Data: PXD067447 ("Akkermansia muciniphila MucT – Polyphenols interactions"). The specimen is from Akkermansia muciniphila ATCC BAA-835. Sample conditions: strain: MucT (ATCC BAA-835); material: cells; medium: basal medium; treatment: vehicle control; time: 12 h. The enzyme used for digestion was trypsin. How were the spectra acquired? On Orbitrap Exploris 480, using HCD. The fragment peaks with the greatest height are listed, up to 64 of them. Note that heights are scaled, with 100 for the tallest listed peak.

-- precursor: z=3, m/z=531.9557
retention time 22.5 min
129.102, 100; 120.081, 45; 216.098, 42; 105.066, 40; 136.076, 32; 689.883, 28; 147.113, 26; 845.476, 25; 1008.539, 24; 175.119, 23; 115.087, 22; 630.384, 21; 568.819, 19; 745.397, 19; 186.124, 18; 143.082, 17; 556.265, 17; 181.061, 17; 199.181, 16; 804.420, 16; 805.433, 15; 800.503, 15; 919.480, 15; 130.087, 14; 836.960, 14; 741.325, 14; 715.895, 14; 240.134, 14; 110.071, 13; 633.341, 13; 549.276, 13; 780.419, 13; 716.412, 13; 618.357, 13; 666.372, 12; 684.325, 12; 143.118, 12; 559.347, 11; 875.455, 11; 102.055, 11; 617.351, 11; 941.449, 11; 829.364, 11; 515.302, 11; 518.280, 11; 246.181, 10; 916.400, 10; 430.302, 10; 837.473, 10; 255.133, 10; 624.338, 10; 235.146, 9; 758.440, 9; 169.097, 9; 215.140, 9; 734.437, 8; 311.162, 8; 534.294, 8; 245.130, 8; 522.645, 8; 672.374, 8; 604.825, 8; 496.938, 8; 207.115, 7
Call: SQLEKYSQAEALVK
Probability correct: 99%
Monoisotopic mass: 1592.8410 Da
Precursor error: +2.7 ppm
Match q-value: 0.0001
Protein match: Uncharacterized protein (Amuc_1717, B2UMH9)
Residues: 374-387
Species: Akkermansia muciniphila
Measured neutral mass: 1592.845 Da
Ion assignments:
129.102, 100 y1-H2O; 120.081, 45 n/a; 216.098, 42 b2; 105.066, 40 n/a; 136.076, 32 imm. Y; 689.883, 28 y12^2; 147.113, 26 y1; 845.476, 25 y8; 1008.539, 24 y9; 175.119, 23 n/a; 115.087, 22 n/a; 630.384, 21 y6; 568.819, 19 y10^2; 745.397, 19 y13-NH3^2; 186.124, 18 n/a; 143.082, 17 n/a; 556.265, 17 n/a; 181.061, 17 n/a; 199.181, 16 n/a; 804.420, 16 n/a; 805.433, 15 n/a; 800.503, 15 n/a; 919.480, 15 n/a; 130.087, 14 y1-NH3; 836.960, 14 n/a; 741.325, 14 n/a; 715.895, 14 n/a; 240.134, 14 n/a; 110.071, 13 n/a; 633.341, 13 y11^2; 549.276, 13 n/a; 780.419, 13 n/a; 716.412, 13 n/a; 618.357, 13 n/a; 666.372, 12 n/a; 684.325, 12 n/a; 143.118, 12 n/a; 559.347, 11 y5; 875.455, 11 n/a; 102.055, 11 imm. E; 617.351, 11 n/a; 941.449, 11 n/a; 829.364, 11 n/a; 515.302, 11 n/a; 518.280, 11 n/a; 246.181, 10 y2; 916.400, 10 n/a; 430.302, 10 y4; 837.473, 10 n/a; 255.133, 10 n/a; 624.338, 10 y11-H2O^2; 235.146, 9 n/a; 758.440, 9 y7; 169.097, 9 n/a; 215.140, 9 n/a; 734.437, 8 n/a; 311.162, 8 n/a; 534.294, 8 internal LEKY; 245.130, 8 n/a; 522.645, 8 n/a; 672.374, 8 n/a; 604.825, 8 n/a; 496.938, 8 n/a; 207.115, 7 n/a